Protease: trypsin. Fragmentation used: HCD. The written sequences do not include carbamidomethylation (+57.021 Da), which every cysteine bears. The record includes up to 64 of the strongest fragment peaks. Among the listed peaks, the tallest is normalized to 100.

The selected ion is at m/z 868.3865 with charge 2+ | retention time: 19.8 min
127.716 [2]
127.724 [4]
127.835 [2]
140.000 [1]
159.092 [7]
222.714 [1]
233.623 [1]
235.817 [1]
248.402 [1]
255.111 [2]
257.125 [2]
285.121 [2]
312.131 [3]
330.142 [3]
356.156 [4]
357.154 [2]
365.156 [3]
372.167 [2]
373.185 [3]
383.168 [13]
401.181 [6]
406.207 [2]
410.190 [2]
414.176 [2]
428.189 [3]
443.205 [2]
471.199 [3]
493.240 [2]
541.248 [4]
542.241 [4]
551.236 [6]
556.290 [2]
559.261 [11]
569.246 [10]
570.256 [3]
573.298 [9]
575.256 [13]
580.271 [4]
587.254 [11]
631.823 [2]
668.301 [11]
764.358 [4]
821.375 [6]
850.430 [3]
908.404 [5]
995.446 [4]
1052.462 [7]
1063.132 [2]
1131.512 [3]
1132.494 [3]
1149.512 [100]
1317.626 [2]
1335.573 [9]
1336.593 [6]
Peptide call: AGSGGAWPGSSGPSSSGSSR - high
Modifications: none | Elemental formula: C69H106N24O29 | Calculated mass: 1734.7558 Da | Mass error: +1.6 ppm | Order taken from the database: A1-G5, P13-S14, G17-R20
Peak identities: 159.092 -> imm. W; 255.111 -> b4-H2O; 312.131 -> b5-H2O; 330.142 -> b5; 372.167 -> int(GGAW); 373.185 -> a6; 383.168 -> b6-H2O; 401.181 -> b6; 406.207 -> y4; 493.240 -> y5; 559.261 -> a7; 569.246 -> b7-H2O; 575.256 -> y13++; 580.271 -> y6; 587.254 -> b7; 668.301 -> y14++; 764.358 -> y8; 821.375 -> y9; 908.404 -> y10; 995.446 -> y11; 1052.462 -> y12; 1131.512 -> y13-H2O; 1132.494 -> y13-NH3; 1149.512 -> y13; 1335.573 -> y14